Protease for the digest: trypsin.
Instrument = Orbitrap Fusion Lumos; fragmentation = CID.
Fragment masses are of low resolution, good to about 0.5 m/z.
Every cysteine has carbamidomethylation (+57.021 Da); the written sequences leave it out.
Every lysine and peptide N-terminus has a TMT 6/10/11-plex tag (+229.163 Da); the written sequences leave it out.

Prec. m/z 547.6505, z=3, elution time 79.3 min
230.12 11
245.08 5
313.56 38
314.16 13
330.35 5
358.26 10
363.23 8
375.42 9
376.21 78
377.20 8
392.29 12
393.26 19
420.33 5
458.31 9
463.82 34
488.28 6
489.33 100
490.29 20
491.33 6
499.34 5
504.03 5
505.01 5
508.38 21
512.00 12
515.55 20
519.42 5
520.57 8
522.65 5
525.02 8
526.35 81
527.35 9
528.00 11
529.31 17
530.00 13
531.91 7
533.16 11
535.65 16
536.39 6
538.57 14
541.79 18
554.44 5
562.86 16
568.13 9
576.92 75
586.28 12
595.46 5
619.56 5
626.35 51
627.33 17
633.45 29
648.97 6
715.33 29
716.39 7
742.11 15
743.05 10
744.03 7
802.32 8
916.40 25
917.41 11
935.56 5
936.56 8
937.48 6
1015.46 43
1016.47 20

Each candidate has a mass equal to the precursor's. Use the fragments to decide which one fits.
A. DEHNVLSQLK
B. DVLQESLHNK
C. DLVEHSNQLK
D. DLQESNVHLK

Which one? D, DLQESNVHLK.

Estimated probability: 99%
Fragment assignments: y2 489.33; y1 376.21; b8++ 576.92; y3 626.35; b7 1015.46; y3++ 313.56; y6++ 463.82; b9++ 633.45; b4 715.33; b6 916.40; b7++ 508.38; y2 13C 490.29; b7 13C 1016.47; parent-H2O+++ 541.79; y3 13C 627.33; b3 586.28; b6 13C 917.41; y1-H2O or b4++ 358.26; b2 458.31; b5 802.32; y1 13C 377.20; y4++ 363.23; b4 13C 716.39; y9++ 648.97; y2++ 245.08; y7-H2O++ 519.42; b7-H2O++ 499.34; y5++ 420.33